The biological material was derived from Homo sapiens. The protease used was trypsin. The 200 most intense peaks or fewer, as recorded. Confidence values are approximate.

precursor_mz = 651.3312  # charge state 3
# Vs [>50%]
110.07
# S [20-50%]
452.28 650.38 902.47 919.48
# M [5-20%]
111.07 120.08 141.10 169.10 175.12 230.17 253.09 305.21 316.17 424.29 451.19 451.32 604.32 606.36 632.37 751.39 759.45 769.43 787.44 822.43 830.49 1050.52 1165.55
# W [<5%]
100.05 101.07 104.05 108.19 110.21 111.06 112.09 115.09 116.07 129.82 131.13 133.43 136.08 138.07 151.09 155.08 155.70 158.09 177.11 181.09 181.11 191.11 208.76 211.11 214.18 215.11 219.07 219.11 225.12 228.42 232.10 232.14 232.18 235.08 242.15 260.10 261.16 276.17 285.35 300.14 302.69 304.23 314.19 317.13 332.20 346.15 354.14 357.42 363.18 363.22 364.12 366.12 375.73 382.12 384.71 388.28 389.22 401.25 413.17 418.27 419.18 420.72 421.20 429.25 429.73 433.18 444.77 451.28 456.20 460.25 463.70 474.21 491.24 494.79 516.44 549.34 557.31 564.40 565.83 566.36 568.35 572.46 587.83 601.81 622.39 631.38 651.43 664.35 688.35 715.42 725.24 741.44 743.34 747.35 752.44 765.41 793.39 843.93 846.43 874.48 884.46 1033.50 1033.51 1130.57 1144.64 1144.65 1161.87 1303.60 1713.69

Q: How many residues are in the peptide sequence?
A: The peptide is 14 residues long.

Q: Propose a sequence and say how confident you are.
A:
#1 [TMTpro]-FPTHDMPAFIQMGR: confident, 99%

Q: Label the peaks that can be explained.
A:
y1: 175.12
y2: 232.14
y3: 363.18
y4: 491.24
y5: 604.32
y6: 751.39
y7: 822.43
y8: 919.48
y9: 1050.52
y10: 1165.55
b1: 452.28
b2: 549.34
b4: 787.44
b5: 902.47
b6: 1033.51
b7: 1130.57
y1-NH3: 158.09
y2-NH3: 215.11
y3-NH3: 346.15
y4-NH3: 474.21
y9-NH3: 1033.50
b3-H2O: 632.37
b4-H2O: 769.43
b5-H2O: 884.46
a1: 424.29
a3: 622.39
a4: 759.45
a5: 874.48
int(PA-CO): 141.10
int(PA): 169.10
int(AF): 219.11
int(IQ): 242.15
int(HD): 253.09
int(MPA): 300.14
int(PAF): 316.17
int(QMG): 317.13
int(AFI): 332.20
int(THD): 354.14
int(FIQ): 389.22
int(PAFI): 429.25
int(PTHD): 451.19
int(PAFIQ): 557.31
int(PAFIQM): 688.35
Imm-Q: 101.07
Imm-M: 104.05
Imm-H: 110.07
Imm-R-NH3: 112.09
Imm-F: 120.08
cleaved tag: 305.21
reporter ion: 131.13
Imm-H isotope: 111.07

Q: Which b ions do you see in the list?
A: b1, b2, b4, b5, b6 and b7.

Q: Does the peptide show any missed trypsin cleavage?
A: Missed sites: 0.

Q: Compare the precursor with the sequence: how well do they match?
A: Calculated m/z 651.3329 implies an error of -2.6 ppm.